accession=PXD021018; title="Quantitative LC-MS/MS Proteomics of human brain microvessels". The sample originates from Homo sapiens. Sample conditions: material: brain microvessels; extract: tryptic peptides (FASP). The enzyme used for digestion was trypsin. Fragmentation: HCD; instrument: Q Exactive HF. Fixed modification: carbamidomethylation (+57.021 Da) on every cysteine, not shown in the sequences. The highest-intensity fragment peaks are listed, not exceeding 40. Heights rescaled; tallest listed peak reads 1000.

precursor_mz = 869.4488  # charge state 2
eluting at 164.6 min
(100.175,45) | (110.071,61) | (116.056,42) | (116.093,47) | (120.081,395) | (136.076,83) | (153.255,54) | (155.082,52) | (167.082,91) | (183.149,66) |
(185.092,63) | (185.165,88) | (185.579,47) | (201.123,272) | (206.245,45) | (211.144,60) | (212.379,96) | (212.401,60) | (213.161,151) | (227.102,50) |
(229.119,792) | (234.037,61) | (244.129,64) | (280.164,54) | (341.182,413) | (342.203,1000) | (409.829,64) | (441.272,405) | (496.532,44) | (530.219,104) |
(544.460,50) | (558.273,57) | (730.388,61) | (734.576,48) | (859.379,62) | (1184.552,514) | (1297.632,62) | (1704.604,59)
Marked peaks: y5 = 530.22, y8 +LTD = 859.38, y11 +PLD = 1184.55, y12 +L = 1297.63, b2 +DI = 229.12, b3 +L = 342.20, b4 +V = 441.27, a2 = 201.12, int LP-CO = 183.15, int LV-CO = 185.17, int LP = 211.14, int LV = 213.16, H immonium = 110.07
First choice: DILVLPLDLTDTGSHE, probability 0.90
Calculated monoisotopic mass: 1736.8832 Da
Precursor error: -0.1 ppm
Bond coverage: 6 of 15
Source protein: Dehydrogenase/reductase SDR family member 7 (DHRS7, Q9Y394)
Location: 104-119
Peptide ends: one end was not made by the enzyme
Stretches of unproven order: D1-I2, P6-D8, L9-D11, T12-E16